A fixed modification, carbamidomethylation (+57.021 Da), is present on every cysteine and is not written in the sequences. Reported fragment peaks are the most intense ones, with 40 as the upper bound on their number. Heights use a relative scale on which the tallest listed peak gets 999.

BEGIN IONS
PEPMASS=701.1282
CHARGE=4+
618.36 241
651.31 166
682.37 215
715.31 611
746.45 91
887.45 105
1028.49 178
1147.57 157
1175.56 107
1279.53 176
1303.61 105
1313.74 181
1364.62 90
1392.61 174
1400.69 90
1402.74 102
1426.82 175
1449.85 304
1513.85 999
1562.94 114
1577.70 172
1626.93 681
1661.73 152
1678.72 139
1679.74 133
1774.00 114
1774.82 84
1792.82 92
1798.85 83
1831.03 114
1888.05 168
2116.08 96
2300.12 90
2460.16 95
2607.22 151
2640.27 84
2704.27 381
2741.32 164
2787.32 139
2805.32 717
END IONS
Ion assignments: 618.36 y5+, 746.45 y6+, 1313.74 y11+, 1426.82 y12+, 1513.85 y13+, 1626.93 y14+, 1774.00 y15+, 1831.03 y16+, 1888.05 y17+, 1028.49 b10+, 1175.56 b11+, 1449.85 y13-CH4SO+, 1562.94 y14-CH4SO+, 1147.57 a11+
Interpretation: VAIHGWSYGGFLSLM(+15.99)GLIHKPQVFK [90%]
Modified residues: oxidation on M15; Bond coverage: 9 of 24; Protein match: Dipeptidyl peptidase 9 (Dpp9, Q8BVG4); Protein's organism: Mus musculus; Neutral mass: 2800.484 Da

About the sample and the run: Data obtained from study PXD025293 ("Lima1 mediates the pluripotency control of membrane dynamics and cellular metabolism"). The sample was taken from Mus musculus. The study examines the role of Lima1 in mouse embryos and pluripotent stem cells, including its control by the naive pluripotency circuit and its function in membrane blebbing and mitochondrial energetics. This proteomics dataset identifies potential Lima1 interactors by proximity-dependent biotinylation followed by enrichment of biotinylated peptides. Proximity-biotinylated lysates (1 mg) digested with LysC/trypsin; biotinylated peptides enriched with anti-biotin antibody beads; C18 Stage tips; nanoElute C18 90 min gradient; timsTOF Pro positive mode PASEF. Sample details: treatment: proximity-dependent biotinylation of Lima1 interactors; extract: anti-biotin antibody enrichment of biotinylated peptides. Proteins were digested with trypsin. The mass spectrometer used for acquisition was timsTOF Pro. Processing: isotope clusters collapsed and converted to charge 1; other peaks left as measured.